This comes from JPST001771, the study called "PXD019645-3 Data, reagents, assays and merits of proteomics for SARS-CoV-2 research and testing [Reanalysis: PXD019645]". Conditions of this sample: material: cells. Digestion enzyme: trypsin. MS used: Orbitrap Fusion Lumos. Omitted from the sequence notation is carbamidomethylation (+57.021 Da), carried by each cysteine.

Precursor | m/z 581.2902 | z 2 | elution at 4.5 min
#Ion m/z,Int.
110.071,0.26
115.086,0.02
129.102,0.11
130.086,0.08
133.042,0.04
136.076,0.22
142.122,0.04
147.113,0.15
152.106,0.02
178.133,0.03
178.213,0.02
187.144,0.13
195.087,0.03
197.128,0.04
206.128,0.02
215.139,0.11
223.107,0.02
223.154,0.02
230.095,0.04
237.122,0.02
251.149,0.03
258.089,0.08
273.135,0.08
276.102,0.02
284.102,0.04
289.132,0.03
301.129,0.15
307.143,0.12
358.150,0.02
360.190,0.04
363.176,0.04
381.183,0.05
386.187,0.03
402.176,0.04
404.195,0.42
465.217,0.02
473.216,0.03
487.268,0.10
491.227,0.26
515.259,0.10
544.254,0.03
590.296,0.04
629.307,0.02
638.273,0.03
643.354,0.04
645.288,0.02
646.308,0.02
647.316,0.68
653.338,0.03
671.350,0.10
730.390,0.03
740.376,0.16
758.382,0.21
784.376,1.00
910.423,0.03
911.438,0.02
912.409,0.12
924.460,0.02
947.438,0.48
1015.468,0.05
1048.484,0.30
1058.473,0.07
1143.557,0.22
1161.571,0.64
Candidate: LTYHGVSPCK (prob. 0.99)
Mass error: +0.9 ppm; Share of listed intensity explained: 87%; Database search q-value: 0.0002; Measured neutral mass: 1160.566 Da; Order not fixed by the main ion series: none
Peak identities: y_7+ 784.376, y_6+ 647.316, prec+ 1161.571, y_8+ 947.438, y_3+ 404.195, y_9+ 1048.484, y_4+ 491.227, H immonium 110.071, Y immonium 136.076, b_7+ 758.382, b_7-H2O+ 740.376, int YH 301.129, y_1+ 147.113, a_2+ 187.144, y_2+ 307.143, y_1-H2O+ 129.102, b_2+ 215.139, b_4+ 515.259, b_6+ 671.350, a_4+ 487.268, y_1-NH3+ 130.086, int PC 258.089, int YH-CO 273.135, b_9+ 1015.468, int TYH 402.176, b_3-H2O+ 360.190, y_5+ 590.296, b_2-H2O+ 197.128, C(cam) immonium 133.042, a_6+ 643.354, int PC-CO 230.095, y_4-H2O+ 473.216, y_3-H2O+ 386.187, int HG 195.087, b_6-H2O+ 653.338, a_7+ 730.390, y_2-H2O+ 289.132, int YHG 358.150, y_8-H2O++ 465.217, y_6-H2O+ 629.307